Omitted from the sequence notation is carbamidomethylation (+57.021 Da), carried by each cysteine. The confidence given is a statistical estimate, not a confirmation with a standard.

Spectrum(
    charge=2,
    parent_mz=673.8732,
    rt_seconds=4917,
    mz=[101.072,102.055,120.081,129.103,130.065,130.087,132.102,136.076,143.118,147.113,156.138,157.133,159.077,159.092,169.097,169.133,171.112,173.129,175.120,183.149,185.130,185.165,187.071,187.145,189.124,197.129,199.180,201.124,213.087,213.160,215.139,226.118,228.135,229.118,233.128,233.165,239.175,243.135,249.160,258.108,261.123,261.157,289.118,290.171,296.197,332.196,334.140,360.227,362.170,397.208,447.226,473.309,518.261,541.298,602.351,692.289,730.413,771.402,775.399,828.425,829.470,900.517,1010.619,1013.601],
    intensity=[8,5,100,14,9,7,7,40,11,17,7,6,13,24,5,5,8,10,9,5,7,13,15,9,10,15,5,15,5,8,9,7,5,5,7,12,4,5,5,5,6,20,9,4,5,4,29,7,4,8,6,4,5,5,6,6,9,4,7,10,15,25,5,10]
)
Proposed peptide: DAFLAVQELVNK
Conf.: 99%
Not ruled out: none
Modifications: none
Elemental formula: C61H99N15O19
Precursor error: +5.7 ppm
Measured neutral mass: 1345.732 Da
Order taken from the database: D1-A2
Matched peaks:
120.081 imm F
334.140 b3
900.517 y8
261.157 y2
147.113 y1
829.470 y7
187.071 b2
129.103 y1-H2O
159.077 a2
185.165 int LV-CO
143.118 int AV-CO
1013.601 y9
215.139 int EL-CO
730.413 y6
101.072 imm Q
213.160 int LV
171.112 int AV
130.087 y1-NH3
360.227 y3
185.130 int LA
447.226 b4
157.133 int LA-CO
602.351 y5
228.135 int VQ
258.108 int QE
102.055 imm E
243.135 int EL
518.261 b5
332.196 int AFL
473.309 y4

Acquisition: Peptides were produced with trypsin as the protease. Fragmentation type: HCD.